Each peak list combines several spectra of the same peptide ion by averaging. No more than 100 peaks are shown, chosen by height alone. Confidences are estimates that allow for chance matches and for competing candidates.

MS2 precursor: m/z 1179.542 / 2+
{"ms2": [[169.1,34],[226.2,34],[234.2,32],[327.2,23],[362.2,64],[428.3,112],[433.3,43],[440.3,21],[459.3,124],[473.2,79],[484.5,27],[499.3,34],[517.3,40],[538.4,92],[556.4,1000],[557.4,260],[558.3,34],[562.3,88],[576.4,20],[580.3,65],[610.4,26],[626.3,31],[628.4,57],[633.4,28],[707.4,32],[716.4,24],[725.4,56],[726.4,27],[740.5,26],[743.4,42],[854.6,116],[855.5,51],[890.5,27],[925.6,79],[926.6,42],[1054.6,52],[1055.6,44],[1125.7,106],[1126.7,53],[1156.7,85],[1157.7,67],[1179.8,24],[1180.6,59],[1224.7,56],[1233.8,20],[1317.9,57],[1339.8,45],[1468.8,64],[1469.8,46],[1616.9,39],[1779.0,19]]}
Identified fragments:
234.2	y(2)+
362.2	y(3)+
459.3	y(4)+
556.4	y(5)+
740.5	y(7)+
854.6	y(9)+
925.6	y(10)+
1054.6	y(11)+
1125.7	y(12)+
1224.7	y(13)+
1339.8	y(14)+
1468.8	y(15)+
1779.0	y(17)+
580.3	b(5)+
743.4	b(6)+
890.5	b(7)+
538.4	y(5)-H2O+
610.4	y(6)-NH3+
562.3	b(5)-H2O+
725.4	b(6)-H2O+
557.4	y(5)+ iso1
726.4	b(6)-H2O+ iso1
855.5	y(9)+ iso1
926.6	y(10)+ iso1
1055.6	y(11)+ iso1
1126.7	y(12)+ iso1
1469.8	y(15)+ iso1
Putative IDs: {"EDYTAYFEDVAEAGGLAPPQSK": "99%"}
PTMs: none; Calculated mass: 2357.0699 Da; Intensity explained: 73%; Backbone bonds with an ion: 14 of 21; Residues the ladder does not order: E1-A5, L16-A17, S21-K22

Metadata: Sampled organism(s): Zea mays. Frag. method: HCD. Expect fragment mass errors of up to 0.5 m/z.